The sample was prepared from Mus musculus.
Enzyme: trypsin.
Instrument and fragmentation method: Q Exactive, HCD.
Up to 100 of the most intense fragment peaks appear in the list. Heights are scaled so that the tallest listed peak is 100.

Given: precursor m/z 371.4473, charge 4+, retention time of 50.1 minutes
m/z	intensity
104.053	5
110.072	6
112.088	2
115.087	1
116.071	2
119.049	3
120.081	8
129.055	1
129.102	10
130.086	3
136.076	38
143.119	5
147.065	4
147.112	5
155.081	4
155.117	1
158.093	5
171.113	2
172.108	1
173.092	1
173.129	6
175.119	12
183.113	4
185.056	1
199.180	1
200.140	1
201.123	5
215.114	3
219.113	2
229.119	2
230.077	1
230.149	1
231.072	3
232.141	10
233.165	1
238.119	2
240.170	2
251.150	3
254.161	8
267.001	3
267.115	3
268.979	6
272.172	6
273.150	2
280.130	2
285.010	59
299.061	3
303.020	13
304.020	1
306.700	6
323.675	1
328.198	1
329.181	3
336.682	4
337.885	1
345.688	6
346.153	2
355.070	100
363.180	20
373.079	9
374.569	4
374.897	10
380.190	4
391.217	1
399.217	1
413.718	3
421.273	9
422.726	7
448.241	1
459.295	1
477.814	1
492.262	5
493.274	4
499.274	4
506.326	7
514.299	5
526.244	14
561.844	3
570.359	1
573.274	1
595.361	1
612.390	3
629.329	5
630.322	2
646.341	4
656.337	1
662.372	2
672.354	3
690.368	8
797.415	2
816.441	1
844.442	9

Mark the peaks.
104.053: imm M
110.072: imm H
112.088: imm R-NH3
136.076: imm Y
158.093: y1-NH3
175.119: y1
215.114: y2-NH3
232.141: y2
254.161: b2
336.682: b6-H2O++
345.688: b6++
346.153: y3-NH3
363.180: y3
391.217: b3
413.718: b8-H2O++
422.726: b8++
526.244: y4
629.329: internal PTPGIY
662.372: a6
672.354: b6-H2O
690.368: b6
844.442: b8

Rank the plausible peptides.
1. RPHTPTPGIYMGR - almost certain, 99%

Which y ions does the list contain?
y1, y2, y3 and y4.

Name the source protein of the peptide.
Transformer-2 protein homolog beta (Tra2b, P62996), residues 198 to 210.